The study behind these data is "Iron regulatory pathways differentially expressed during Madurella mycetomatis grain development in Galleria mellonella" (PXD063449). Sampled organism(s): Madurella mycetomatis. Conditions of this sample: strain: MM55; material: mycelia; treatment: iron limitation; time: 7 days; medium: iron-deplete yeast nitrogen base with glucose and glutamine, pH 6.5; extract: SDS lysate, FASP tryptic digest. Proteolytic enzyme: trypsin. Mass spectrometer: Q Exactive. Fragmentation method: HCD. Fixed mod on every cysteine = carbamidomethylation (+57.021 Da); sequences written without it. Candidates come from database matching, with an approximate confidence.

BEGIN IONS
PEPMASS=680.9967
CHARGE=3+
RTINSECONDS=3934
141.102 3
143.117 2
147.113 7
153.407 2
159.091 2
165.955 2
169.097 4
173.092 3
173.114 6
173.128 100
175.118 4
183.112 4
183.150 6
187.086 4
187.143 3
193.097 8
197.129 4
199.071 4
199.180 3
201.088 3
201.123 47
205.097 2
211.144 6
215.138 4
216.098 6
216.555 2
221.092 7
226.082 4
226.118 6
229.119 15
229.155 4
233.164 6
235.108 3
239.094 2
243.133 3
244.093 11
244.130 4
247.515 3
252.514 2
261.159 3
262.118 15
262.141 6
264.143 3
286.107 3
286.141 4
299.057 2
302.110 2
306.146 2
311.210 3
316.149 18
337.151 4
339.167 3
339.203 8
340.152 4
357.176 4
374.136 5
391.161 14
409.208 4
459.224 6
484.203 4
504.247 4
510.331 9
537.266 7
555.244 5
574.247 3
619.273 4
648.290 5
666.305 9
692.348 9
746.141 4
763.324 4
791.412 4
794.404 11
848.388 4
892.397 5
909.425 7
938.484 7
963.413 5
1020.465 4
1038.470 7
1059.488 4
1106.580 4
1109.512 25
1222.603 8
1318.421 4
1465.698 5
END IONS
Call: SLDLFNEIAEDKEQFDK
Match confidence: secure, 99%
Mods: none
Chemical formula: C90H137N21O33
Theoretical neutral mass: 2039.9688 Da
Precursor mass error: -0.2 ppm
Share of listed intensity explained: 64%
Protein: Heat shock protein 90 (MMYC01_207924, A0A175VT02)
Position in protein: 394-410
Species: Madurella mycetomatis
Measured neutral mass: 2039.968 Da
Order not shown by the fragments: S1-L2, L4-F5, N6-E7
Fragment annotation:
ion	m/z
y1	147.113
y2	262.141
y3	409.208
y4	537.266
y5	666.305
y6	794.404
y7	909.425
y8	1038.470
y9	1109.512
y10	1222.603
y12	1465.698
b2	201.123
b3	316.149
y2-18	244.130
y5-18	648.290
y7-17	892.397
y8-18	1020.465
b2-18	183.112
a2	173.128
internal AE-28	173.092
internal AE	201.088
internal EI-28	215.138
internal NE-28	216.098
internal NE-18	226.082
internal LD	229.119
internal LF-28	233.164
internal EI	243.133
internal NE	244.093
internal LF	261.159
internal FN	262.118
internal NEI-18	339.167
internal NEI	357.176
internal FNE	391.161
internal LFNE	504.247